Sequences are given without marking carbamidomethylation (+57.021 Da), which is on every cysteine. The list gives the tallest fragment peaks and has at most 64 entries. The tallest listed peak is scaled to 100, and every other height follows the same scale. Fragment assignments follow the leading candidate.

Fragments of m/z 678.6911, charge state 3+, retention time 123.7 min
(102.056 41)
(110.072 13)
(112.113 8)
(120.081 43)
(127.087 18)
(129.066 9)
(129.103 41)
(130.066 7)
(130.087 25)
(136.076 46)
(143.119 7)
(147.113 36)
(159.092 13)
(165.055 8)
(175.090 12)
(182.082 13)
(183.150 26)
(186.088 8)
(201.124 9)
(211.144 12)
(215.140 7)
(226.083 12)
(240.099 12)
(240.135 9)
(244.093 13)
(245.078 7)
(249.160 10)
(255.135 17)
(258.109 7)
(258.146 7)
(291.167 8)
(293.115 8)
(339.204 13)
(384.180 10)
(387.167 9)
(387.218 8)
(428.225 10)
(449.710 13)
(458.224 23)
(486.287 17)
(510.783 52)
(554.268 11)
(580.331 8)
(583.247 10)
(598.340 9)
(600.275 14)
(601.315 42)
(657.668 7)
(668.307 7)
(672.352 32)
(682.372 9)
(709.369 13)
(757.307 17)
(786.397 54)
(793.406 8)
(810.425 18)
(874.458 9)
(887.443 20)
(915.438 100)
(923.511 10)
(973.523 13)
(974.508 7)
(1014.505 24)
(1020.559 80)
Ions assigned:
m/z 147.113: y1 +K
m/z 554.268: y4 +MFE
m/z 810.425: y6 +QK
m/z 923.511: y7 +I
m/z 1020.559: y8 +P
m/z 510.783: y8++
m/z 387.218: b3 +RVM
m/z 486.287: b4 +V
m/z 601.315: b5 +D
m/z 672.352: b6 +A
m/z 786.397: b7 +N
m/z 915.438: b8 +E
m/z 458.224: b8++
m/z 1014.505: b9 +V
m/z 129.103: y1-H2O
m/z 130.087: y1-NH3
m/z 258.146: y2-H2O
m/z 130.066: y2-NH3++
m/z 449.710: b8-NH3++
m/z 887.443: a8
m/z 183.150: int(PI-CO)
m/z 186.088: int(AN)
m/z 211.144: int(PI)
m/z 226.083: int(NE-H2O)
m/z 244.093: int(NE)
m/z 339.204: int(PIQ)
m/z 598.340: int(PIQKM)
m/z 102.056: immonium E
m/z 120.081: immonium F
Peptide call: RVMVDANEVPIQKMFEK 99%
PTMs: none
Formula: C89H148N24O26S2
Monoisotopic mass: 2033.0438 Da
Bonds covered: 11 of 16
Source protein: Glycine amidinotransferase, mitochondrial (GATM, P50440)
Observed mass: 2033.051 Da
Residues the ladder does not order: R1-M3, Q12-K13, M14-E16

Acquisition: The sample derives from Homo sapiens. Digestion protease: trypsin. The experiment used HCD for fragmentation.